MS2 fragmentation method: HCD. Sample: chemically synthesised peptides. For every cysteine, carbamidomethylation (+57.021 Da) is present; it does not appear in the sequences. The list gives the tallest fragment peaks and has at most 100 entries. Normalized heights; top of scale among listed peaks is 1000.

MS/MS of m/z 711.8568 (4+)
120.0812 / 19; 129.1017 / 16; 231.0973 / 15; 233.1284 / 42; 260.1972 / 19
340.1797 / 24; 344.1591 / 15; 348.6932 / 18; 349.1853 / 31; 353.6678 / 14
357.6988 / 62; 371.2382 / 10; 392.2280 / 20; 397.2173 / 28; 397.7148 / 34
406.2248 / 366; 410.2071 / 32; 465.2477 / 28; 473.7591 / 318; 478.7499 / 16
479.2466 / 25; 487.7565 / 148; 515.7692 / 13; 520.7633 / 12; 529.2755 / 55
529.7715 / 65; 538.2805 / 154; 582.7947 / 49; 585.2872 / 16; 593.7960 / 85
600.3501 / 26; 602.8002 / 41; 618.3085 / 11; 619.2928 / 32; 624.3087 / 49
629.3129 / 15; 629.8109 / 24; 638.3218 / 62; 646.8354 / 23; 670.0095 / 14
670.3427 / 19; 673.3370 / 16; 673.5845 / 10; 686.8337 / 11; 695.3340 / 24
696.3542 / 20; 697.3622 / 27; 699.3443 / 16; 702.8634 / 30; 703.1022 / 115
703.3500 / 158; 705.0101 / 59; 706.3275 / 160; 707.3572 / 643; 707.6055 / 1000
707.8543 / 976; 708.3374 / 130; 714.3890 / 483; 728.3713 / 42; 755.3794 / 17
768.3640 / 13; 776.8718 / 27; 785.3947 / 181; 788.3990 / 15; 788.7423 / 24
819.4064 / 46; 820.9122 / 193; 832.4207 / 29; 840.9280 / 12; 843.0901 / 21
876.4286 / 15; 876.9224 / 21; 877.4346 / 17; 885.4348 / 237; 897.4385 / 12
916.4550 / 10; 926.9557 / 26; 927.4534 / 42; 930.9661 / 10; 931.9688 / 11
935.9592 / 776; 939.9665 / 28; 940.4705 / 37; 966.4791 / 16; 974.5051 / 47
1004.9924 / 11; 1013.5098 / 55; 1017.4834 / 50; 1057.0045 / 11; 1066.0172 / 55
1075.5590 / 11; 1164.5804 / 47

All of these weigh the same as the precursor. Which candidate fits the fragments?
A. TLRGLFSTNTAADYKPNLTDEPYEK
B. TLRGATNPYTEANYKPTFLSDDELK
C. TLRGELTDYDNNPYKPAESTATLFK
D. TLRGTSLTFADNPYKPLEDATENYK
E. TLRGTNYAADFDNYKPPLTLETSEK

B; TLRGATNPYTEANYKPTFLSDDELK.

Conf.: 0.99
Interpreted peaks: 120.0812 is immonium F; 129.1017 is y1-H2O; 231.0973 is internal TE; 260.1972 is y2; 344.1591 is internal GATN; 348.6932 is b7-H2O(2+); 349.1853 is b7-NH3(2+); 353.6678 is y6(2+); 357.6988 is b7(2+); 371.2382 is b3; 397.2173 is b8-H2O(2+); 397.7148 is b8-NH3(2+); 406.2248 is b8(2+); 410.2071 is y7(2+); 478.7499 is b9-H2O(2+); 479.2466 is b9-NH3(2+); 487.7565 is b9(2+); 529.2755 is b10-H2O(2+); 529.7715 is b10-NH3(2+); 538.2805 is b10(2+); 582.7947 is y10(2+); 593.7960 is b11-H2O(2+); 600.3501 is b6; 602.8002 is b11(2+); 619.2928 is y5; 624.3087 is y16(3+); 629.3129 is b12-H2O(2+); 629.8109 is b12-NH3(2+); 638.3218 is b12(2+); 646.8354 is y11(2+); 686.8337 is b13-NH3(2+); 695.3340 is b13(2+); 697.3622 is b7-NH3; 706.3275 is y6; 707.3572 is prec-H2O(4+); 707.6055 is prec-NH3(4+); 707.8543 is prec-NH3(4+) iso1; 714.3890 is b7; 728.3713 is y12(2+); 768.3640 is b14-NH3(2+); 776.8718 is b14(2+); 785.3947 is y13(2+); 819.4064 is y7; 820.9122 is y14(2+); 840.9280 is b15(2+); 876.4286 is y15-H2O(2+); 876.9224 is y15-NH3(2+); 877.4346 is y23(3+); 885.4348 is y15(2+); 926.9557 is y16-H2O(2+); 927.4534 is y16-NH3(2+); 930.9661 is b17-H2O(2+); 935.9592 is y16(2+); 939.9665 is b17(2+); 940.4705 is b17(2+) iso1; 966.4791 is y8; 974.5051 is b9; 1004.9924 is b18-NH3(2+); 1013.5098 is b18(2+); 1017.4834 is y17(2+); 1057.0045 is y18-H2O(2+); 1066.0172 is y18(2+); 1075.5590 is b10; 1164.5804 is y10